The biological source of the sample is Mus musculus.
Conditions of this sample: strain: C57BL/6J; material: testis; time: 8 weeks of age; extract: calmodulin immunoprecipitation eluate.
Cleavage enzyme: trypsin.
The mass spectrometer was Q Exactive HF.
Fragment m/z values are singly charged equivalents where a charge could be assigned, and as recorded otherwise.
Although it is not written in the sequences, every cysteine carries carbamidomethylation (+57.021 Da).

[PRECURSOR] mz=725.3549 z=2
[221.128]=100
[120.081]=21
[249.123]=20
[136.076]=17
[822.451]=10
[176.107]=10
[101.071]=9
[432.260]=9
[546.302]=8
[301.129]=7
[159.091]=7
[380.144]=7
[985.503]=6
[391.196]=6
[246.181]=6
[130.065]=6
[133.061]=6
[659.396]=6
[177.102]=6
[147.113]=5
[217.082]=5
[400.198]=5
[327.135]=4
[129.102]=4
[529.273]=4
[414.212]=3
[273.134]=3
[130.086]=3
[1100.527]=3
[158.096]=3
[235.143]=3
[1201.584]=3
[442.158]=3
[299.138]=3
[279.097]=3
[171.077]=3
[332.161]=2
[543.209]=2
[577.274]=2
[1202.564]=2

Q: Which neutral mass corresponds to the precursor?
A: 1448.695 Da, where the mass equals 2 times (m/z − 1.00728).

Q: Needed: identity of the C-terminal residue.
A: Residue: lysine (K).

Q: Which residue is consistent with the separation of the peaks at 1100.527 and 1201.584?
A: They sit 101.057 apart, and that matches threonine (T) (residue mass 101.048).

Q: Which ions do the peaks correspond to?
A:
y1 147.113
y2 246.181
y3 432.260
y4 546.302
y6 822.451
y7 985.503
y8 1100.527
y9 1201.584
b2 249.123
y1-H2O 129.102
y1-NH3 130.086
y4-NH3 529.273
b3-H2O 332.161
a2 221.128
TD internal 217.082
NW-CO internal 273.134
DY internal 279.097
YY-CO internal 299.138
NW internal 301.129
YY internal 327.135
TDY internal 380.144
YIN internal 391.196
NWV internal 400.198
INW internal 414.212
DYY internal 442.158
TDYY internal 543.209
YINW internal 577.274
immonium F 120.081
immonium Y 136.076
immonium W 159.091

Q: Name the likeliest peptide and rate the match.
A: TFTDYYINWVK (prob. 99%)

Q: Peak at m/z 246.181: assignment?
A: m/z 246.181 corresponds to y2, i.e. the last 2 residues (VK), charge 1+.

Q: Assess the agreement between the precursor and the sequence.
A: A theoretical m/z of 725.3561 puts the error at -1.6 ppm.